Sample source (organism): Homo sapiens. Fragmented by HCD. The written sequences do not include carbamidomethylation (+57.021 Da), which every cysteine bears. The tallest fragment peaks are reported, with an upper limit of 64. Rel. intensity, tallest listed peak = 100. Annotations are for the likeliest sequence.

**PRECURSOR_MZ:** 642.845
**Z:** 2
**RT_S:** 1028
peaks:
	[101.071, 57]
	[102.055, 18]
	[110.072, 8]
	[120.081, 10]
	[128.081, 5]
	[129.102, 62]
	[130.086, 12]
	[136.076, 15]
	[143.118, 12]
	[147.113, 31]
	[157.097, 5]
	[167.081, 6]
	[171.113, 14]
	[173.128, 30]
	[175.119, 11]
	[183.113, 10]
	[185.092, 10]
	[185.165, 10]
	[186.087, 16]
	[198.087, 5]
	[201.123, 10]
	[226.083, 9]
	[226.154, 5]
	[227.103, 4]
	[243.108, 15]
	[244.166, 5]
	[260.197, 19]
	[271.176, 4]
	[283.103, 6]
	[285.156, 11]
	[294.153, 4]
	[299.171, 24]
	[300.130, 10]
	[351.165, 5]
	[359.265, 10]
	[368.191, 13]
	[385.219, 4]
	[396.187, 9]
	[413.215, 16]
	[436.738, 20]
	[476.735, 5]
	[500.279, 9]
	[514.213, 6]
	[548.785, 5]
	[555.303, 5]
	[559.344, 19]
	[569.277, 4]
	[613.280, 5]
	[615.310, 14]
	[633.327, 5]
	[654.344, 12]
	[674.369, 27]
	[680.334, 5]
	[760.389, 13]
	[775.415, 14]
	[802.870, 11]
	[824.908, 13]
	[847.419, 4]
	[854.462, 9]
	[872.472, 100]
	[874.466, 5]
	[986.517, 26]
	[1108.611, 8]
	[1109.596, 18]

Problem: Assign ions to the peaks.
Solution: 147.113 -> y1, 260.197 -> y2, 359.265 -> y3, 559.344 -> y5, 674.369 -> y6, 775.415 -> y7, 872.472 -> y8, 436.738 -> y8++, 986.517 -> y9, 171.113 -> b2, 299.171 -> b3, 413.215 -> b4, 129.102 -> y1-H2O, 130.086 -> y1-NH3, 854.462 -> y8-H2O, 548.785 -> y10-H2O++, 396.187 -> b4-NH3, 143.118 -> a2, 271.176 -> a3, 385.219 -> a4, 186.087 -> int(GQ), 243.108 -> int(QN), 300.130 -> int(GQN), 514.213 -> int(PTN[Deamidated]AE), 613.280 -> int(PTN[Deamidated]AEV), 101.071 -> imm Q, 102.055 -> imm E

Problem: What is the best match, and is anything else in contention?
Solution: {"LGQNPTN[Deamidated]AEVLK": "99%"}

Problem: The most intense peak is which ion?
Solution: m/z 872.472, ion y8, the last 8 residues (PTNAEVLK), charge 1+.